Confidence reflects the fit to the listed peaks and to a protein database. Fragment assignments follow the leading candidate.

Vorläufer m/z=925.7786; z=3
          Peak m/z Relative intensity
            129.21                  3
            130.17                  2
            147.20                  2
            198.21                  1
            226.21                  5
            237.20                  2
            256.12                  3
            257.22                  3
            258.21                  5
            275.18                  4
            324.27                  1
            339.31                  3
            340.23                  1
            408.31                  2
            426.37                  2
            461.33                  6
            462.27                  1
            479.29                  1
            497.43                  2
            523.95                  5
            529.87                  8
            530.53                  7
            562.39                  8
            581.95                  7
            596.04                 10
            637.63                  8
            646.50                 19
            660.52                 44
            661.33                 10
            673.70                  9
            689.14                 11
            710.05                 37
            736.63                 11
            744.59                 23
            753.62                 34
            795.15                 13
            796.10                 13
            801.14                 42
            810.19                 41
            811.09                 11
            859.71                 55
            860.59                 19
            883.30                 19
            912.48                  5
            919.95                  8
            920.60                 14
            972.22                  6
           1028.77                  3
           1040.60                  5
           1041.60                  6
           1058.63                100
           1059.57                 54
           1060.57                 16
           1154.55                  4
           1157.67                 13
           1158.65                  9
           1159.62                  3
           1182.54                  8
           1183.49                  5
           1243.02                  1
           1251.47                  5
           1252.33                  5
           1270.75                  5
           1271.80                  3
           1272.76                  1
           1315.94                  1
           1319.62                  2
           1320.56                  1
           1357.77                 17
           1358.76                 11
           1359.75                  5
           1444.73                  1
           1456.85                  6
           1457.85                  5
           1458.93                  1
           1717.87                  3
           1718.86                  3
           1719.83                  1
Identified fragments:
ion	m/z
y1 +K	147.20
y2 +Q	275.18
y4 +GE	461.33
y5 +T	562.39
y10	1058.63
y10++	529.87
y11 +V	1157.67
y12 +L	1270.75
y13 +S	1357.77
y14 +V	1456.85
b7	1182.54
b8 +H	1319.62
b8++	660.52
b9++ +V	710.05
b10++ +S	753.62
b11++ +L	810.19
b12 +V	1717.87
b12++	859.71
b14++ +PQ	972.22
b15++ +L	1028.77
b20++	1251.47
y2-H2O	257.22
y10-H2O	1040.60
y10-NH3	1041.60
b10-H2O++	744.59
b11-H2O++	801.14
a7	1154.55
p-H2O+++	919.95
y4 M+1	462.27
y10 M+1	1059.57
y11 M+1	1158.65
b7 M+1	1183.49
y12 M+1	1271.80
b8 M+1	1320.56
y13 M+1	1358.76
y14 M+1	1457.85
b12 M+1	1718.86
Candidate: RENFC[Glutathione]NIHVSLVPQLSATGEQK [fair, 75%]
Observed mass: 2774.314 Da

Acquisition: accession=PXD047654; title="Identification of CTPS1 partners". The sample was obtained from Homo sapiens. The digest was prepared with trypsin. The measurements used Orbitrap Fusion as the mass spectrometer and HCD for fragmentation. The fragment scans are low resolution (about ±0.5 m/z).